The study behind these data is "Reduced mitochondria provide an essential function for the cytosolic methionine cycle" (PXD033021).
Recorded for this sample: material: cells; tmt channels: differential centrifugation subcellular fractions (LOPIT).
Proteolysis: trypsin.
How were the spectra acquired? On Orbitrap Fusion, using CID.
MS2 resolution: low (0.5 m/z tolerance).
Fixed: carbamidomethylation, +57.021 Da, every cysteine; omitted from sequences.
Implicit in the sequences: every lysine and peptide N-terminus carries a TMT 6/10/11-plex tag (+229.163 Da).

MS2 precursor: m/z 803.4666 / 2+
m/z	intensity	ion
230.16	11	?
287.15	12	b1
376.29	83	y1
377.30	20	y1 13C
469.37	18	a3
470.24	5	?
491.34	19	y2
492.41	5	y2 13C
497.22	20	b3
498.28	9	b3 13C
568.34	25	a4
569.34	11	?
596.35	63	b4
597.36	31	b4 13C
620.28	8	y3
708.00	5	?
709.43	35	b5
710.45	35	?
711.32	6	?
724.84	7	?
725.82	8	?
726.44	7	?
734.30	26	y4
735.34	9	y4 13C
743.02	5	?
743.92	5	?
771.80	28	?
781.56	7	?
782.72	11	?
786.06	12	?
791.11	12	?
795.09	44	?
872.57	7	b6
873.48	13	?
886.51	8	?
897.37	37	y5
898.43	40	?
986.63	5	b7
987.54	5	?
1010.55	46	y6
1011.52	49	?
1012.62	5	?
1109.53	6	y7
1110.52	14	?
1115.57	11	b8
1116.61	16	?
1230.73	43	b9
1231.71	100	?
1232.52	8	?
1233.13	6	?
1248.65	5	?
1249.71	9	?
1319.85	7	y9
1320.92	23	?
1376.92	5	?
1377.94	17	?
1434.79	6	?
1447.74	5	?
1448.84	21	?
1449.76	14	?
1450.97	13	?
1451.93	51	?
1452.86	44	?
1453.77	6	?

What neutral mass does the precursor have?
1604.919 Da, from (m/z − 1.00728) × 2.

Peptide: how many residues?
Number of residues: 10.

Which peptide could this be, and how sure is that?
GPLVIYNEDK 0.99

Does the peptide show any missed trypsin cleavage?
No missed cleavages.

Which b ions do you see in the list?
b1, b3, b4, b5, b6, b7, b8 and b9.

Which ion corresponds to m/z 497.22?
Assignment for m/z 497.22: b3, i.e. the first 3 residues (GPL), charge 1+.

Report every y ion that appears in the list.
y1, y2, y3, y4, y5, y6, y7 and y9.